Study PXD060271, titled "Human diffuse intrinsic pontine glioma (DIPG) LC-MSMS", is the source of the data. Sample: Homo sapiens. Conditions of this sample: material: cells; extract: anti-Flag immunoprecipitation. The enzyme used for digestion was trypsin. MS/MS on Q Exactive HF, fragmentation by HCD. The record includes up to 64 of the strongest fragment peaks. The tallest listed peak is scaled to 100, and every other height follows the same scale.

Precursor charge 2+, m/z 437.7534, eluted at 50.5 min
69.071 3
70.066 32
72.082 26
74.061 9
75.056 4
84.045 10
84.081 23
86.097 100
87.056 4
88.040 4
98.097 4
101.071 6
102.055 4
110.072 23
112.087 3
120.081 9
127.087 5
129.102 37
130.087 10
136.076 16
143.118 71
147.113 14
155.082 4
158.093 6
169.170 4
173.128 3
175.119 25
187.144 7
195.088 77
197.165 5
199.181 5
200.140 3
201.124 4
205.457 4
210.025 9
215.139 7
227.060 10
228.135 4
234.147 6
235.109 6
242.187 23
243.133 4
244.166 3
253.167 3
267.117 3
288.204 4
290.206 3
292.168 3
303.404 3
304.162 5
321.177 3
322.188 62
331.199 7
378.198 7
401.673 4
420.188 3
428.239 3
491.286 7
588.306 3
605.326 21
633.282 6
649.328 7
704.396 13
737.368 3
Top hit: (cam)-IVNLGSSK
Probability correct: 75%
Other possibilities: none
Precursor neutral mass: 873.492 Da
Peak annotations:
* 72.082 = immonium V
* 84.081 = immonium K-NH3
* 86.097 = immonium L/I
* 87.056 = immonium N
* 129.102 = y1-H2O
* 130.087 = y1-NH3
* 143.118 = a1
* 147.113 = y1
* 234.147 = y2
* 242.187 = a2
* 321.177 = y3
* 378.198 = y4
* 491.286 = y5
* 605.326 = y6
* 704.396 = y7